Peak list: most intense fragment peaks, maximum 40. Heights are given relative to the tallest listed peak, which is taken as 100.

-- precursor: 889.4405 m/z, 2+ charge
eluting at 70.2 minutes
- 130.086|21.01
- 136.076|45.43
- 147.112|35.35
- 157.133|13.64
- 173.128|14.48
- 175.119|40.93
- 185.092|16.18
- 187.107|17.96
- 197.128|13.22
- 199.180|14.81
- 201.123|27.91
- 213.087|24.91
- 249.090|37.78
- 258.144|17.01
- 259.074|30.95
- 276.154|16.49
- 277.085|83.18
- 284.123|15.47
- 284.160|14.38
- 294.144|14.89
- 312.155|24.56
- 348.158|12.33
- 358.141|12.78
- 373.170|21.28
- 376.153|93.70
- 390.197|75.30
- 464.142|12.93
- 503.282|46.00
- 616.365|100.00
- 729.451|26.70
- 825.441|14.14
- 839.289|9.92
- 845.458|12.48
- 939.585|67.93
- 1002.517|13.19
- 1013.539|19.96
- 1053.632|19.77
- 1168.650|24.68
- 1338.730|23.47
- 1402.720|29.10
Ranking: {"M[Oxidation]EVSM[Oxidation]DNPLILINEK": 0.99}
PTMs: oxidation on M1 and oxidation on M5
Mass error: +1.5 ppm
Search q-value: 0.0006
Order taken from the database: M1-E2, S4-M5, P8-L9
Explained peaks: 130.086: y1-NH3, 147.112: y1, 187.107: internal VS, 213.087: b2-CH4SO, 249.090: a2, 258.144: y2-H2O, 259.074: b2-H2O, 276.154: y2, 277.085: b2, 312.155: b3-CH4SO, 348.158: a3, 358.141: b3-H2O, 373.170: y3-NH3, 376.153: b3, 390.197: y3, 464.142: internal SM[Oxidation]DN, 503.282: y4, 616.365: y5, 729.451: y6, 839.289: b7, 939.585: y8, 1053.632: y9, 1168.650: y10, 1338.730: y12-CH4SO, 1402.720: y12

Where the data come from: The protease here was trypsin. The experiment used Q Exactive as its mass spectrometer.